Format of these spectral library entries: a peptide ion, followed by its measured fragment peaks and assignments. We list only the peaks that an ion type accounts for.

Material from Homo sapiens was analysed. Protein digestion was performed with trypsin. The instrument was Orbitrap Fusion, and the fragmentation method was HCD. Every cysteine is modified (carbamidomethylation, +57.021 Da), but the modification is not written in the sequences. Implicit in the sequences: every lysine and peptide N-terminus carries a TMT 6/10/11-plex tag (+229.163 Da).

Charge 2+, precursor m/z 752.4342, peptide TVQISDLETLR
[158.092,49] (y(1)-NH3), [175.119,235] (y(1)), [230.170,1000] (intact tag), [303.223,40] (a(1)), [331.215,114] (b(1))
[389.249,71] (y(3)), [558.344,111] (b(3)), [631.367,159] (y(5)), [743.428,43] (precursor-H2O++), [833.427,60] (y(7))
[873.487,201] (b(6)), [986.583,43] (b(7)), [1074.581,41] (y(9)), [1115.624,47] (b(8)), [1173.651,59] (y(10))
Confidence: 99%

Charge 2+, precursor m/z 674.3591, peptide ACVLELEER
[133.042,53] (imm C(cam)), [158.092,222] (y(1)-NH3), [175.118,951] (y(1)), [215.137,61] (internal LE-CO), [230.169,1000] (intact tag)
[232.108,70] (internal CV-CO), [243.133,134] (internal LE), [259.090,48] (internal EE), [260.105,84] (internal CV), [273.211,224] (a(1))
[286.147,43] (y(2)-H2O), [287.134,132] (y(2)-NH3), [301.206,260] (b(1)), [304.160,805] (y(2)), [461.236,370] (b(2))
[532.309,209] (a(3)), [546.287,316] (y(4)), [560.304,512] (b(3)), [774.436,125] (a(5)), [788.414,129] (y(6))
[802.431,898] (b(5)), [915.514,241] (b(6)), [1044.555,244] (b(7)), [1047.509,207] (y(8))
Confidence: 99%

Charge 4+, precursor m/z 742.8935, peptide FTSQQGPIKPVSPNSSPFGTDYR
[120.080,74] (imm F), [136.075,71] (imm Y), [157.096,59] (internal SP-CO), [167.081,60] (internal SP-H2O), [169.133,118] (internal PV-CO)
[175.119,142] (y(1)), [185.091,62] (internal SP), [197.128,68] (internal PV), [212.103,169] (internal PN), [217.133,186] (internal PF-CO)
[230.170,740] (intact tag), [245.128,59] (internal PF), [281.124,85] (internal SPN-H2O), [284.160,101] (internal PVS), [299.136,100] (internal SPN)
[321.156,68] (y(2)-NH3), [338.182,1000] (y(2)), [349.242,58] (a(1)), [377.237,157] (b(1)), [428.202,112] (y(7)++)
[478.286,203] (b(2)), [518.224,64] (internal PFGTD), [547.306,136] (b(3)-H2O), [565.318,238] (b(3)), [568.401,157] (internal PIK)
[611.276,268] (y(5)), [625.422,152] (internal GPIK), [665.383,89] (a(4)), [693.376,323] (b(4)), [714.914,98] (b(9)-NH3++)
[723.428,617] (b(9)++), [758.345,294] (y(6)), [838.373,57] (y(7)-NH3), [855.398,766] (y(7)), [861.428,54] (b(6)-NH3)
[865.005,160] (b(12)++), [878.453,226] (b(6)), [942.422,113] (y(8)), [1029.460,120] (y(9)), [1088.592,73] (b(8))
[1143.505,81] (y(10)), [1240.556,95] (y(11)), [1523.712,91] (y(14))
Confidence: 99%